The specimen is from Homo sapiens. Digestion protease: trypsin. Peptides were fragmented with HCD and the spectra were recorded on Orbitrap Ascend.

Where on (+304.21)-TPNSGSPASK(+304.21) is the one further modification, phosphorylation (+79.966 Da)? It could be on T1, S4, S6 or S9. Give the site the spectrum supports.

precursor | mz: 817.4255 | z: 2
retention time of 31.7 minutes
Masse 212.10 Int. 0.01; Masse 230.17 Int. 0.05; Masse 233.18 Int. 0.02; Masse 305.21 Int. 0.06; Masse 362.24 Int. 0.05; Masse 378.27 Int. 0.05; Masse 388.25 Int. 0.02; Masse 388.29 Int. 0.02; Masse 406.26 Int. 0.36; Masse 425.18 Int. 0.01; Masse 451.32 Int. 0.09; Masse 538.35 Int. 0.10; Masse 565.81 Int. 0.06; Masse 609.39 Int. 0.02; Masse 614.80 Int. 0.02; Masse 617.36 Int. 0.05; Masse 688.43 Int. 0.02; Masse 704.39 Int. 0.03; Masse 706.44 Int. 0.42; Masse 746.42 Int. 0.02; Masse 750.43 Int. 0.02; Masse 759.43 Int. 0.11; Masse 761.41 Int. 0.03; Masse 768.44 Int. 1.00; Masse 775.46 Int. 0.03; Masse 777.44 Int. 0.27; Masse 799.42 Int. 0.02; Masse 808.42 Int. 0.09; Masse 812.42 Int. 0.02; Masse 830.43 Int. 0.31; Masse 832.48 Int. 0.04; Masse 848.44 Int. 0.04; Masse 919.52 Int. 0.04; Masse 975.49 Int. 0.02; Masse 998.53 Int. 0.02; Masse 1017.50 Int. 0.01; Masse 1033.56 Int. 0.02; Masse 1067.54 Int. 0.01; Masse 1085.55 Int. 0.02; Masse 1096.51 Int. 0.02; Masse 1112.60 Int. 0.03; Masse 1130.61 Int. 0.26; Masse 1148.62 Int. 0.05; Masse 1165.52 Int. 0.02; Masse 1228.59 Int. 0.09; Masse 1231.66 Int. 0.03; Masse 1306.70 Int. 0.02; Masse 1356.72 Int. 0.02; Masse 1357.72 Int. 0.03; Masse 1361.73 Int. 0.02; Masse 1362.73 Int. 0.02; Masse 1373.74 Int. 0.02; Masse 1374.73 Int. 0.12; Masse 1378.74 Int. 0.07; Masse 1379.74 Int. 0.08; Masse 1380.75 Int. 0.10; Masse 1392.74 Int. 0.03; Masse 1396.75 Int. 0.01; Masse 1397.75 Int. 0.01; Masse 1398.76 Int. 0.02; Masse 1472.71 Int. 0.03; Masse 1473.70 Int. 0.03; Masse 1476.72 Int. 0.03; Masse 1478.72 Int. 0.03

The site is S6: (+304.21)-TPNSGS(+79.97)PASK(+304.21). Supporting ion data: b4 at 704.39 and b5 at 761.41. Fit: S6, not S4. Ion(s) y2 at 538.35, y4 at 706.44 and b8 at 1096.51: match for S6, no match for S9. Placement on S6 fits b1 at 406.26, b3 at 617.36 and y9 at 1228.59; placement on T1 does not.

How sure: near certain, 99%
Matched peaks: 212.10: int. PN | 305.21: whole tag | 378.27: a1 | 406.26: b1 | 451.32: y1 | 538.35: y2 | 565.81: y9-H3PO4²⁺ | 609.39: y3 | 614.80: y9²⁺ | 617.36: b3 | 688.43: y4-H2O | 704.39: b4 | 706.44: y4 | 761.41: b5 | 768.44: precursor-H3PO4²⁺ | 775.46: y5-H3PO4 | 808.42: precursor-H2O²⁺ | 830.43: b6-H3PO4 | 832.48: y6-H3PO4 | 919.52: y7-H3PO4 | 998.53: b8-H3PO4 | 1017.50: y7 | 1033.56: y8-H3PO4 | 1085.55: b9-H3PO4 | 1096.51: b8 | 1130.61: y9-H3PO4 | 1165.52: b9-H2O | 1228.59: y9